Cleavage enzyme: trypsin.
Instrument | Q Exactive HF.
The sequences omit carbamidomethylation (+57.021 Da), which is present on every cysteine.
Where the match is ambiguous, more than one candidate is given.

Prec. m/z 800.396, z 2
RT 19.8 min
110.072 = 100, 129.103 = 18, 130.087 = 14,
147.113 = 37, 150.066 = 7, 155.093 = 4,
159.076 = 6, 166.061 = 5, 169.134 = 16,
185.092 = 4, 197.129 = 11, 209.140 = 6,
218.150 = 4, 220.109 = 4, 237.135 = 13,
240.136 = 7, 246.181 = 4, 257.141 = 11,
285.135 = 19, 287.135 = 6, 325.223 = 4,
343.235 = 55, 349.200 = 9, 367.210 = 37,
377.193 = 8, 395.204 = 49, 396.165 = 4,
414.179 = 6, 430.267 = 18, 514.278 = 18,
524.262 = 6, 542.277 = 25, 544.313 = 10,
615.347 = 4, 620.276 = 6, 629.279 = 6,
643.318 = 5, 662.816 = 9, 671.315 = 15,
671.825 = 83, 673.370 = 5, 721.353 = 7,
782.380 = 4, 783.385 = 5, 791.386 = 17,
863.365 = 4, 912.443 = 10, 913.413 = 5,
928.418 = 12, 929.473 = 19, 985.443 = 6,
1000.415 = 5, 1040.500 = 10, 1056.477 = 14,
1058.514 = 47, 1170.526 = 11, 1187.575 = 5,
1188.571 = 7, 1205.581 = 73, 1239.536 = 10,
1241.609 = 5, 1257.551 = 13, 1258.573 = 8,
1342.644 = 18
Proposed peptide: GTVHFEQEGANSPVK
Conf.: confident, 99%
Calculated mass: 1598.7689 Da; Intensity explained: 91%; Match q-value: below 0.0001; Order not shown by the fragments: G1-T2, Q7-E8
Annotation:
y1 +K: 147.113
y2 +V: 246.181
y3 +P: 343.235
y4 +S: 430.267
y5 +N: 544.313
y6 +A: 615.347
y9 +QEG: 929.473
y10 +E: 1058.514
y11 +F: 1205.581
y12 +H: 1342.644
y12^2: 671.825
y13^2 +V: 721.353
b2 +GT: 159.076
b4 +VH: 395.204
b5 +F: 542.277
b6 +E: 671.315
b8 +QE: 928.418
b9 +G: 985.443
b10 +A: 1056.477
b11 +N: 1170.526
b12 +S: 1257.551
b12^2: 629.279
y1-H2O: 129.103
y1-NH3: 130.087
y3-H2O: 325.223
y9-NH3: 912.443
y10-H2O: 1040.500
y11-H2O: 1187.575
y12-H2O^2: 662.816
b3-H2O: 240.136
b4-H2O: 377.193
b5-H2O: 524.262
b12-H2O: 1239.536
b12-H2O^2: 620.276
a4: 367.210
a5: 514.278
a6: 643.318
precursor-H2O^2: 791.386
int. PV-CO: 169.134
int. SP: 185.092
int. PV: 197.129
int. VH-CO: 209.140
int. VH: 237.135
int. HF-CO: 257.141
int. HF: 285.135
int. HFE-H2O: 396.165
int. HFE: 414.179
Imm-H: 110.072